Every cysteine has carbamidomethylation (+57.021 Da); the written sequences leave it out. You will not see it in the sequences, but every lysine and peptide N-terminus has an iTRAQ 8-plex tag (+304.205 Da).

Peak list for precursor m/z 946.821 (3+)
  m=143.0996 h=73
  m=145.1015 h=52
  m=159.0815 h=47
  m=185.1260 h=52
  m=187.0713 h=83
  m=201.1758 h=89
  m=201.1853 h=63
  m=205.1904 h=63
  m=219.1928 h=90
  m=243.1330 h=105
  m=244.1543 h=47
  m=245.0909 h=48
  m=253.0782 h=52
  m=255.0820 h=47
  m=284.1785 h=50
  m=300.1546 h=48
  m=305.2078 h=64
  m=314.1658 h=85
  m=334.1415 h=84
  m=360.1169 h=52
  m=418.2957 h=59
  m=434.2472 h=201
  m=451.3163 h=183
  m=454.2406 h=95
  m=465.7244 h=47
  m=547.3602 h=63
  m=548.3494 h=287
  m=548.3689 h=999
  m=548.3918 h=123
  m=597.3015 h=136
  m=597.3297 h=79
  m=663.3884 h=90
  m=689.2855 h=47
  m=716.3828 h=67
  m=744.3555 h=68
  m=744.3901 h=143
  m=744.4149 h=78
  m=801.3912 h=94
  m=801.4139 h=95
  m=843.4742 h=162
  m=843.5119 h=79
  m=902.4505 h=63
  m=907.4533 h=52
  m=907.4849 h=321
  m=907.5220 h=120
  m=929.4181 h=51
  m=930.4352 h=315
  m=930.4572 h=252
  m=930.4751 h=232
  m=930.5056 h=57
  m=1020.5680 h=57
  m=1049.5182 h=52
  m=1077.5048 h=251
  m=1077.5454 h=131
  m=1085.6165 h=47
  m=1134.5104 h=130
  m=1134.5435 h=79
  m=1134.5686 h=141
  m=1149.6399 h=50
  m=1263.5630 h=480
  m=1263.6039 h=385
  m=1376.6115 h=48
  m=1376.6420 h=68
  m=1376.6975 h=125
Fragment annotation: 451.3163 [y1 +K] | 548.3689 [y2 +P] | 663.3884 [y3 +D] | 907.4849 [y5 +PM[Oxidation]] | 454.2406 [y5++] | 1020.5680 [y6 +L] | 434.2472 [b1 +E] | 597.3297 [b2 +Y] | 744.3901 [b3 +F] | 801.4139 [b4 +G] | 930.4572 [b5 +E] | 1077.5048 [b6 +F] | 1134.5435 [b7 +G] | 1263.6039 [b8 +E] | 1376.6420 [b9 +I] | 1085.6165 [y7-CH4SO] | 716.3828 [a3] | 902.4505 [a5] | 1049.5182 [a6] | 185.1260 [internal AI] | 187.0713 [internal GE] | 243.1330 [internal EI] | 300.1546 [internal GEI] | 334.1415 [internal FGE]
Proposed peptide: EYFGEFGEIEAIELPM[Oxidation]DPK
Probability: 0.99
Explained intensity: 49%
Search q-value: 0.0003
Measured neutral mass: 2837.441 Da
Order taken from the database: E10-E13, P15-M16

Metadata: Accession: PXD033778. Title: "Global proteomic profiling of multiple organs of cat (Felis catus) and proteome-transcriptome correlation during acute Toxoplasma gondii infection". This one is from Felis catus. Sample details: time: 7 days post-infection. The protein sample was treated with trypsin for digestion. The experiment used TripleTOF 5600 as its mass spectrometer.